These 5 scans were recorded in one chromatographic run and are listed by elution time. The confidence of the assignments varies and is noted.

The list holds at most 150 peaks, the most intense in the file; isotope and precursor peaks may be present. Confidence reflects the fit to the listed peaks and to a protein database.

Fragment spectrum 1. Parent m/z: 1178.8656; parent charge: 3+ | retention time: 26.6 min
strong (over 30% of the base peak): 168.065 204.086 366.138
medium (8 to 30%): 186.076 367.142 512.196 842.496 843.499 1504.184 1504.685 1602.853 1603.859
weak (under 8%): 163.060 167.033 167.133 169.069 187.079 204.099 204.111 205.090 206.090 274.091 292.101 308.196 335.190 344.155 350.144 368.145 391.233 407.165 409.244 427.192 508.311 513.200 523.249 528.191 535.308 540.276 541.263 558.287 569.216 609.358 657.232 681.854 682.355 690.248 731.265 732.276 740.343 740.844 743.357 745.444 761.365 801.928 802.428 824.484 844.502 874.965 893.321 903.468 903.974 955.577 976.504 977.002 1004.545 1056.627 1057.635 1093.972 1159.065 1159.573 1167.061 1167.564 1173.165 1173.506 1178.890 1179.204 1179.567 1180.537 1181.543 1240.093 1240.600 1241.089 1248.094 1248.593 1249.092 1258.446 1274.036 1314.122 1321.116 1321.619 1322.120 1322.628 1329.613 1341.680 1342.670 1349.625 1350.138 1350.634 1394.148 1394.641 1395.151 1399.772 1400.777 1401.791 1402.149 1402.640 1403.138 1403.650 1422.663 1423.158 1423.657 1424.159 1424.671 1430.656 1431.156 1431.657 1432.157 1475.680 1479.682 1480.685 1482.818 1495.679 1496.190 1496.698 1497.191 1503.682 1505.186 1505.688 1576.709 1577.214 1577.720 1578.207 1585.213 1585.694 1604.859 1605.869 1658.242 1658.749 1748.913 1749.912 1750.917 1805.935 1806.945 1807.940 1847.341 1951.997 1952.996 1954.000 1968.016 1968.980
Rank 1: ASNATLPPITVTSK, glycosylated (about 2134 Da of glycan, composition uncertain), taking the precursor as the M+1 isotope peak - 90%
Observed mass: 3533.575 Da
Assigned peaks: 535.308 y5, 842.496 y8 +PPI, 955.577 y9 +L, 1056.627 y10 +T, 558.287 b6, 824.484 y8-H2O, 540.276 b6-H2O, 168.065 ox HexNAc-2H2O, 186.076 ox HexNAc-H2O, 204.086 ox HexNAc, 366.138 ox HexHexNAc, 512.196 ox HexHexNAcFuc, 528.191 ox Hex2HexNAc, 801.928 Y1^2, 1399.772 Y0, 1602.853 Y1, 1748.913 Y1+Fuc, 1805.935 Y2, 1951.997 Y2+Fuc, 308.196 LPP internal, 409.244 TLPP internal, 508.311 PPITV internal, 609.358 PPITVT internal, 169.069 ox HexNAc-2H2O+i, 187.079 ox HexNAc-H2O+i, 205.090 ox HexNAc+i, 367.142 ox HexHexNAc+i, 368.145 ox HexHexNAc+2i, 513.200 ox HexHexNAcFuc+i, 802.428 Y1^2+i, 843.499 y8+i, 844.502 y8+2i, 1057.635 y10+i, 1400.777 Y0+i, 1401.791 Y0+2i, 1603.859 Y1+i, 1604.859 Y1+2i, 1605.869 Y1+3i, 1749.912 Y1+Fuc+i, 1750.917 Y1+Fuc+2i, 1806.945 Y2+i, 1807.940 Y2+2i, 1952.996 Y2+Fuc+i, 1954.000 Y2+Fuc+2i

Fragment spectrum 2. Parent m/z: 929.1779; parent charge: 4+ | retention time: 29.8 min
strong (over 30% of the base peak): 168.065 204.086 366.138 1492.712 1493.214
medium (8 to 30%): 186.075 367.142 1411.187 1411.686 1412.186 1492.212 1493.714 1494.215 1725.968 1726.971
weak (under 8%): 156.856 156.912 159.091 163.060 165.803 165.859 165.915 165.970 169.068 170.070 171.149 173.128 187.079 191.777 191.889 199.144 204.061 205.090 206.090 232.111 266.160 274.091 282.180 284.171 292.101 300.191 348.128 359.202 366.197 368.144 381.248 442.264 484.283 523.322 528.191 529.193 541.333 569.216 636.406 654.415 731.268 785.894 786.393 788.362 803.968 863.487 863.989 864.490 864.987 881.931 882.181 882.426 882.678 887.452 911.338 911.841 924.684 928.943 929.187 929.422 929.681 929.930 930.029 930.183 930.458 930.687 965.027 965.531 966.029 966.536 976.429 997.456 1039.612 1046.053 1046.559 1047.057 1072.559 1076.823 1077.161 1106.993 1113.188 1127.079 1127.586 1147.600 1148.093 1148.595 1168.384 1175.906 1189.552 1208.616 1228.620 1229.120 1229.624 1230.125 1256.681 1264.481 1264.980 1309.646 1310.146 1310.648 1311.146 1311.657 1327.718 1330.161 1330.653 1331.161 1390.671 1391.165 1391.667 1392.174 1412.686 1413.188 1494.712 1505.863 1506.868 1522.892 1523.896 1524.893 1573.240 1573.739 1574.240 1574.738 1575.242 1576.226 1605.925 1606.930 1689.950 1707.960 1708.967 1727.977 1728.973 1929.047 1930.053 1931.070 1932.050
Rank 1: no peptide assigned
Observed mass: 3712.682 Da

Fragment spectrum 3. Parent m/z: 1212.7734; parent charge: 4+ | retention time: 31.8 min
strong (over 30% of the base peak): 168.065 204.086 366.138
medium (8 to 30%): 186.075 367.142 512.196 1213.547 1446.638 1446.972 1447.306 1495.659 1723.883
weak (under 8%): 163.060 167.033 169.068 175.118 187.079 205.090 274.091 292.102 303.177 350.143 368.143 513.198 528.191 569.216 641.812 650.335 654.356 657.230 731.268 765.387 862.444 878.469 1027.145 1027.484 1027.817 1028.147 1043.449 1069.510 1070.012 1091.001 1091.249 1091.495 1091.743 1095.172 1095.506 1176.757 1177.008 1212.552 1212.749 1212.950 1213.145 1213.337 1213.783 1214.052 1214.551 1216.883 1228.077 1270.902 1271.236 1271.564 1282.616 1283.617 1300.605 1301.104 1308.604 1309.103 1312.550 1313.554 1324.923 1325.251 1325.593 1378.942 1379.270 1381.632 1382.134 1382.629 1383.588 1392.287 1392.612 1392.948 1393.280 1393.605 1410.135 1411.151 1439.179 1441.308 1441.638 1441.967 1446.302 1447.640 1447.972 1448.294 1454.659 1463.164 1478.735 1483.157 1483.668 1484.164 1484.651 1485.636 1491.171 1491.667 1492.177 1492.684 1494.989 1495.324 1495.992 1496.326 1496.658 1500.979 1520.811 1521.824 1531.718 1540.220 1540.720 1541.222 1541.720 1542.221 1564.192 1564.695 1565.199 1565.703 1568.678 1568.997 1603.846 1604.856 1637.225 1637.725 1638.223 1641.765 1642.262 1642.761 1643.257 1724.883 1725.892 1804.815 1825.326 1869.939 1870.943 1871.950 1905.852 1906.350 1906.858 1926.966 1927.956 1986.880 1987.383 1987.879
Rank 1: unidentified
Observed mass: 4847.064 Da

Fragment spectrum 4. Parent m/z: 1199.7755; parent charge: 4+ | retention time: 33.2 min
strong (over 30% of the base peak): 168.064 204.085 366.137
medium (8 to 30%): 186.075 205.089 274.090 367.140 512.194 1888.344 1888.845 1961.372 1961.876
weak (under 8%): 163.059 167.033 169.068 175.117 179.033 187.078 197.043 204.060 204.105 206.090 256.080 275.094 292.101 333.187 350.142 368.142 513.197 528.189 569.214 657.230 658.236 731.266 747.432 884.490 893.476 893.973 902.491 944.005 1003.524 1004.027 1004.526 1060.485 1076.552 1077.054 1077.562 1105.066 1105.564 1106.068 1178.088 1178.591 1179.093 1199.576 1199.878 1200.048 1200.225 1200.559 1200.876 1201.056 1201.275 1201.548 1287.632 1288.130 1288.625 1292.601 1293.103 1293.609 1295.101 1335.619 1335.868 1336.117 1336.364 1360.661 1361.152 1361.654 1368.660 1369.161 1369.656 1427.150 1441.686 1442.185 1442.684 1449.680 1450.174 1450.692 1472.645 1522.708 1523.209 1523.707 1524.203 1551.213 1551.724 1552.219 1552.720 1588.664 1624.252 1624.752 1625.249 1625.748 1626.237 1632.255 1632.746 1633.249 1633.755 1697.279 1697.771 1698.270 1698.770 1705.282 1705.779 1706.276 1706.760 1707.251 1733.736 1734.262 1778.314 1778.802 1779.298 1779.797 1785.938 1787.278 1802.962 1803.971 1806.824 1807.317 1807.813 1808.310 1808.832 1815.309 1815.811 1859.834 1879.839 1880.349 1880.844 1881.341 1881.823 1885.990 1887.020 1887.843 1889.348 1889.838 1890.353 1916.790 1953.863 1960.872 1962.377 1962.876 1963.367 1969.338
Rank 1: no reliable match
Observed mass: 4795.073 Da

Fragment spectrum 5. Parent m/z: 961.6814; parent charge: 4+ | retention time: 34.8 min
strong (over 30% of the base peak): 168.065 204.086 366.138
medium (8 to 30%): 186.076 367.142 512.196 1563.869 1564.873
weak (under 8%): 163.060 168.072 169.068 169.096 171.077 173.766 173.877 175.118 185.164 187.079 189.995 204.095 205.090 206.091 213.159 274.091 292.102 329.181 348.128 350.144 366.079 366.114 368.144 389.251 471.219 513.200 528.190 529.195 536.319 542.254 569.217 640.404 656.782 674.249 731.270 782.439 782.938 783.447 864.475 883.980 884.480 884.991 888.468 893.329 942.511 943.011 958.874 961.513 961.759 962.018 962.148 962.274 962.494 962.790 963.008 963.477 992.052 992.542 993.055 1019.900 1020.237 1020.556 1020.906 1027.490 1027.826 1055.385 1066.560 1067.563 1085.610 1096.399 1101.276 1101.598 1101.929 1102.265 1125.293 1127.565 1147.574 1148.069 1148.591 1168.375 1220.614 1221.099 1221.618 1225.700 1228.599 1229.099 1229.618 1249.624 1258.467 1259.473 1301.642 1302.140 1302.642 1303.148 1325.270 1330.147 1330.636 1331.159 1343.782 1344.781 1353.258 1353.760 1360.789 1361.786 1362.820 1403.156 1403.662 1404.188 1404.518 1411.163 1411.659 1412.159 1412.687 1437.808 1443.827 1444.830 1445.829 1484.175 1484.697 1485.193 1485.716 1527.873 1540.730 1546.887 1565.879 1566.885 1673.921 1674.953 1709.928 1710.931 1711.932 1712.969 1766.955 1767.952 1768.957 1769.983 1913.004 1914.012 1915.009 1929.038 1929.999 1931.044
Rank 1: not identified
Observed mass: 3842.696 Da

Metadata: Proteolysis was carried out with trypsin. Fragmentation: HCD.